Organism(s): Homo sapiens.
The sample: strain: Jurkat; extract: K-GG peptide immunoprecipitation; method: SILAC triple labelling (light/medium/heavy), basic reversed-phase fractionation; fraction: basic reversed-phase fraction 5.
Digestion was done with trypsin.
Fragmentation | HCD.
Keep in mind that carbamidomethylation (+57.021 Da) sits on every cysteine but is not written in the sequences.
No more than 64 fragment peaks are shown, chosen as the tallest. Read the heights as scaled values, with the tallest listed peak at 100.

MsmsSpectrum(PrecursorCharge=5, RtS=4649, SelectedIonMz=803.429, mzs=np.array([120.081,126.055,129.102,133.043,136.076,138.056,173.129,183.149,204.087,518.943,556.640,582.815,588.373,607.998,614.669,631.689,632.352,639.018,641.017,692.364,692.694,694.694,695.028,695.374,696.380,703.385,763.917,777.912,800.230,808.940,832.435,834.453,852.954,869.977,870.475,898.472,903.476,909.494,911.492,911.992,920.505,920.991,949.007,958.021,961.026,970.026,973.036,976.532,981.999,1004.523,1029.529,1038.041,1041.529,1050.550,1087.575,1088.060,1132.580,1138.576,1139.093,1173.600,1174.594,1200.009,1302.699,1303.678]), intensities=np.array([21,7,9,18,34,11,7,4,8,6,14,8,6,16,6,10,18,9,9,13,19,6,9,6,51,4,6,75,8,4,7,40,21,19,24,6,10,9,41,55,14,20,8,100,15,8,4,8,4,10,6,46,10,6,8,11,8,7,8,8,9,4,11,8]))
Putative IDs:
  AYRPGQHIQLVQYLATVCPLTSTLGLQTAEDAKLEK (0.99)
Modified residues: only the fixed ones
Molecular formula: C178H290N48O55S
Theoretical neutral mass: 4012.1092 Da
Cleavages seen: 18 of 35
From protein: Centrosomal protein of 97 kDa (CEP97, Q8IW35)
Protein positions: 257-292
Protein's organism: Homo sapiens
Measured neutral mass: 4012.109 Da
Order not fixed by the main ion series: A1-L10, T21-L24, G25-L26, A32-K36
Explained peaks:
  129.102 y1-H2O
  133.043 imm C(cam)
  136.076 imm Y
  518.943 b13+++
  556.640 b14+++
  582.815 b10++
  588.373 y5
  632.352 b11++
  639.018 y18+++
  692.364 y19+++
  692.694 y19+++ isotope
  696.380 b12++
  703.385 y6
  777.912 b13++
  832.435 y7
  834.453 b14++
  852.954 y16++
  869.977 b15++
  870.475 b15++ isotope
  903.476 y8
  909.494 y17++
  911.492 b16-H2O++
  911.992 b16-NH3++
  920.505 b16++
  949.007 y18-H2O++
  958.021 y18++
  961.026 b17-H2O++
  970.026 b17++
  1004.523 y9
  1029.529 y19-NH3++
  1038.041 y19++
  1041.529 b18-NH3++
  1087.575 y20++
  1132.580 y10
  1173.600 y22++
  1302.699 y12